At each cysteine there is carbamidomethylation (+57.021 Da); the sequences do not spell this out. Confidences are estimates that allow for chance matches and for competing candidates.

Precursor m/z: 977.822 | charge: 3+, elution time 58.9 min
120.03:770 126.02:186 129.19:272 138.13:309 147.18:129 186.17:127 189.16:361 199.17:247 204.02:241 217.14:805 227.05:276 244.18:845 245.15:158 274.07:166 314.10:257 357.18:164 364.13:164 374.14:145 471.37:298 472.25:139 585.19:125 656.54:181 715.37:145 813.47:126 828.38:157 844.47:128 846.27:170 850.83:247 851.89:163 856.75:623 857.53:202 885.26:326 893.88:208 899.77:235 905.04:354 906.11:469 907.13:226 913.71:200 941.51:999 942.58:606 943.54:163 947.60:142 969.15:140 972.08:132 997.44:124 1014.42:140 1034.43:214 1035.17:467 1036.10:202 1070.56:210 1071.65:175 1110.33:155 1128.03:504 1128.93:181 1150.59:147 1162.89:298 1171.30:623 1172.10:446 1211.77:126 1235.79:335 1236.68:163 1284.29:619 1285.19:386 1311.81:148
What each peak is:
- y1 +K, 147.18
- y8, 844.47
- y9 +P, 941.51
- y9^2, 471.37
- y10 +E, 1070.56
- y12 +LK, 1311.81
- y12^2, 656.54
- y16^2, 885.26
- y19^2 +WLW, 1128.03
- y20^2 +S, 1171.30
- y21^2 +E, 1235.79
- y22^2 +P, 1284.29
- y22^3, 856.75
- b2 +SE, 217.14
- b3 +F, 364.13
- y1-H2O, 129.19
- y17-H2O^2, 969.15
- b2-H2O, 199.17
- a2, 189.16
- F immonium, 120.03
- y9+i, 942.58
- y10+i, 1071.65
Possible sequences:
1) SEFPESWLWNVEDLKEPPKNGISTK selected as M+1 - 60%
2) SEFPESWLWN(+0.98)VEDLKEPPKNGISTK - 25%
3) anything else - 15%
Deamidation and a 13C precursor both add about 1 Da.
Protein match: Complement C3 (C3, P01024); Observed mass: 2930.444 Da (M+1 peak)

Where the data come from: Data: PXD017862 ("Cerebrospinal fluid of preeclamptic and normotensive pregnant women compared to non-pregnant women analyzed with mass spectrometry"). The analysed material came from Homo sapiens. Sample details: material: cerebrospinal fluid; clinical group: non-pregnant. The proteins were cleaved with trypsin. Mass spectrometer Orbitrap Fusion Lumos, fragmentation HCD. The fragment scans are low resolution (about ±0.5 m/z).